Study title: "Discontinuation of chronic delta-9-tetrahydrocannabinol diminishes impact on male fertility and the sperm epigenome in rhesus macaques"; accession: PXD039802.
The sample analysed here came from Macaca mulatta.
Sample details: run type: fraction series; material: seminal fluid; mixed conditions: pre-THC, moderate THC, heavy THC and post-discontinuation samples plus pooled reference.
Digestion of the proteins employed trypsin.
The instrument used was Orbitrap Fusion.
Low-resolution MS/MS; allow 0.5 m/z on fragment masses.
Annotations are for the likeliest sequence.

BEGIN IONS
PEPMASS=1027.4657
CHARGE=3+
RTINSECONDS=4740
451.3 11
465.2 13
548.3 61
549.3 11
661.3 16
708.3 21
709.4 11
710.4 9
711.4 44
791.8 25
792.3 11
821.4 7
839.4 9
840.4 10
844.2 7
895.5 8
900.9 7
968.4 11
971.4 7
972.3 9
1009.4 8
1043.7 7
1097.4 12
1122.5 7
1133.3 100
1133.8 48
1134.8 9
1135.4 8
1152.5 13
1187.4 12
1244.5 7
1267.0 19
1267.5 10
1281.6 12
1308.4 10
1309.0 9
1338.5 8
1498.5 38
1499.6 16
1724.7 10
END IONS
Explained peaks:
m/z 451.3: y1
m/z 548.3: y2
m/z 708.3: y3
m/z 839.4: y4
m/z 968.4: y5
m/z 1097.4: y6
m/z 791.8: y11++
m/z 900.9: y13++
m/z 1308.4: y20++
m/z 465.2: b1
m/z 661.3: b3
m/z 1152.5: b7
m/z 1281.6: b8
m/z 1338.5: b9
m/z 1498.5: b10
m/z 1724.7: b12
m/z 1187.4: b18++
m/z 1267.0: b19++
m/z 549.3: y2 iso1
m/z 709.4: y3 iso1
m/z 1499.6: b10 iso1
Potential peptides:
1. (tmtpro)-C(cam)PVC(cam)LSMEGC(cam)PEGTTEEMC(cam)PK(tmtpro) (confidence 99%)
Modifications: a TMTpro tag on the N-terminus, carbamidomethylation on C1, carbamidomethylation on C4, carbamidomethylation on C10, carbamidomethylation on C19 and a TMTpro tag on K21 | Elemental formula: C113[13C]14H208N28[15N]4O43S6 | Calculated mass: 3079.3748 Da | Precursor error: +0.1 ppm | Explained intensity: 52% | Cleavages seen: 13 of 20 | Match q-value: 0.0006 | Measured neutral mass: 3079.375 Da | Residues the ladder does not order: P2-V3, C4-M7, P11-E12, G13-T15